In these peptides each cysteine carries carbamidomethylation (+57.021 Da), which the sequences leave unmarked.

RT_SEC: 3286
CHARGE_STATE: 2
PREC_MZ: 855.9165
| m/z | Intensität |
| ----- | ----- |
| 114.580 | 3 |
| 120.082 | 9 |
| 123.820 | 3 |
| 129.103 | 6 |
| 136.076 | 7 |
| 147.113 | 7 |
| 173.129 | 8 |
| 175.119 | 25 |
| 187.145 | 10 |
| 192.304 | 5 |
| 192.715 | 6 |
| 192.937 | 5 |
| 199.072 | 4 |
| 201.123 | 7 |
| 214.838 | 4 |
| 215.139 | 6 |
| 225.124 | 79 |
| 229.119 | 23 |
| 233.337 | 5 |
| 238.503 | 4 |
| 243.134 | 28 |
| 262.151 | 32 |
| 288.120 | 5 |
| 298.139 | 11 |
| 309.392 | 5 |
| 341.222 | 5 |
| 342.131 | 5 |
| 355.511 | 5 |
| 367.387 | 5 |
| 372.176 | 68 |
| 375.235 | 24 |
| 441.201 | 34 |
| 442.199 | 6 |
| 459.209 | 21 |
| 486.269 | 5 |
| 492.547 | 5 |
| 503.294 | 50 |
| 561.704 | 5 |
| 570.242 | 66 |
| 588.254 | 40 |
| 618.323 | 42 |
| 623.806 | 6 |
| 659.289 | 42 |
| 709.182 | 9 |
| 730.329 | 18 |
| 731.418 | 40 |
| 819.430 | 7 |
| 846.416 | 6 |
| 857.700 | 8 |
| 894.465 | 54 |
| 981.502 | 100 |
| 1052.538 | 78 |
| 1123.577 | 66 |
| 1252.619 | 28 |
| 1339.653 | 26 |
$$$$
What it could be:
1) (ac)-TVESEAASYLDQISR 99%
Modified residues: acetylation on the N-terminus
Molecular formula: C72H115N19O29
Explained intensity: 83%
Protein match: Proteasome activator complex subunit 3 (PSME3, P61289)
Position in protein: 167-181
Organism: Homo sapiens
Precursor neutral mass: 1709.818 Da
Order taken from the database: T1-V2, Y9-L10
Annotated peaks: 175.12 = y1 +R; 262.15 = y2 +S; 375.24 = y3 +I; 503.29 = y4 +Q; 618.32 = y5 +D; 894.47 = y7 +YL; 981.50 = y8 +S; 1052.54 = y9 +A; 1123.58 = y10 +A; 1252.62 = y11 +E; 1339.65 = y12 +S; 243.13 = b2 +(ac)-TV; 372.18 = b3 +E; 459.21 = b4 +S; 588.25 = b5 +E; 659.29 = b6 +A; 730.33 = b7 +A; 486.27 = y4-NH3; 225.12 = b2-H2O; 441.20 = b4-H2O; 570.24 = b5-H2O; 215.14 = a2; 173.13 = internal-IS-CO; 201.12 = internal-IS; 229.12 = internal-VE; 288.12 = internal-SEA; 136.08 = immonium Y

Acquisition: The biological source of the sample is Homo sapiens. The sample was digested using trypsin. The fragments were produced by HCD.